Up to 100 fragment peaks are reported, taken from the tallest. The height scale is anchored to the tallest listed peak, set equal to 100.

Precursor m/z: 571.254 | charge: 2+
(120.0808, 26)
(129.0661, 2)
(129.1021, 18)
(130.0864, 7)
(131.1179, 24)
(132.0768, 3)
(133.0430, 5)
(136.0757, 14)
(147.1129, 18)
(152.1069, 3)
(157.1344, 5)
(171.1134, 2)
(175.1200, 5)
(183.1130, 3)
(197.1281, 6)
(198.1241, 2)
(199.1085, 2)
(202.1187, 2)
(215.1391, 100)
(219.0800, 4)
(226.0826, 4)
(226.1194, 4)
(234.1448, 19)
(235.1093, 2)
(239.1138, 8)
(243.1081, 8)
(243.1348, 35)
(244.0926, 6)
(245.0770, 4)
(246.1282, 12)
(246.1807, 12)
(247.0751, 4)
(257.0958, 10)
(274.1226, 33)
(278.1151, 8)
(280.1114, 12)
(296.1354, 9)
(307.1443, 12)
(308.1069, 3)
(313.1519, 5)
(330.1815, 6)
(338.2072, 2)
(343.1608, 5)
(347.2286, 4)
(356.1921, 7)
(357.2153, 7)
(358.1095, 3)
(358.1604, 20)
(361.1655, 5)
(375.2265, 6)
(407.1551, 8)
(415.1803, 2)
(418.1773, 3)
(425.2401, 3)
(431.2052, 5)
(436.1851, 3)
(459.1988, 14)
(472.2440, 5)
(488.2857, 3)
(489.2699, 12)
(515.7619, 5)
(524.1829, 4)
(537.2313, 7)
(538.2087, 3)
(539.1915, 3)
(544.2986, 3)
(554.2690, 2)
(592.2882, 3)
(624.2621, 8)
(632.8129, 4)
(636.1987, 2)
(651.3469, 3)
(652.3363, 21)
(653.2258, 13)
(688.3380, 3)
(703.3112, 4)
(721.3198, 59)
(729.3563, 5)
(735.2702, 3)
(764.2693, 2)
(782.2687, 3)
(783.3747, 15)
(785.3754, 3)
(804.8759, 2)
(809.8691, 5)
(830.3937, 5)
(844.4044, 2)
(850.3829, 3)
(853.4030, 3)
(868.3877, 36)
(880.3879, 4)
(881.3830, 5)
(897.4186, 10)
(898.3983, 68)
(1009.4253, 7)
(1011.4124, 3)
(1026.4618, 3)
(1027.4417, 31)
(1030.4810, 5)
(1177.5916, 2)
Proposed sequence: IC(cam)FPSTEC(cam)K
Confidence: 99%
Intensity explained: 28%
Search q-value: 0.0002
Protein match: Complement component 6, duplicate 2 (LOC127370008, A0A8C4NZE6)
Measured neutral mass: 1140.493 Da
Identified fragments: immonium F (120.0808); y1-H2O+ (129.1021); y1-NH3+ (130.0864); immonium C(cam) (133.0430); y1+ (147.1129); a2+ (246.1282); b2+ (274.1226); y2+ (307.1443); y6++ (361.1655); PSTE internal (415.1803); y3-H2O+ (418.1773); y3+ (436.1851); y4+ (537.2313); y5+ (624.2621); y6-H2O+ (703.3112); y6+ (721.3198); y7-H2O+ (850.3829); y7+ (868.3877)
Probably mixed in: LEDMYNQVK/2 at m/z 570.27, with b2+ (243.1348); y2+ (246.1807); b3+ (358.1604); y4+ (488.2857); y5+ (651.3469); y7+ (897.4186); y8+ (1026.4618)

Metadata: The sample was prepared from Dicentrarchus labrax. The sample: material: blood serum. Enzymatic digestion was performed using trypsin. The measurements were made on Orbitrap Exploris 480.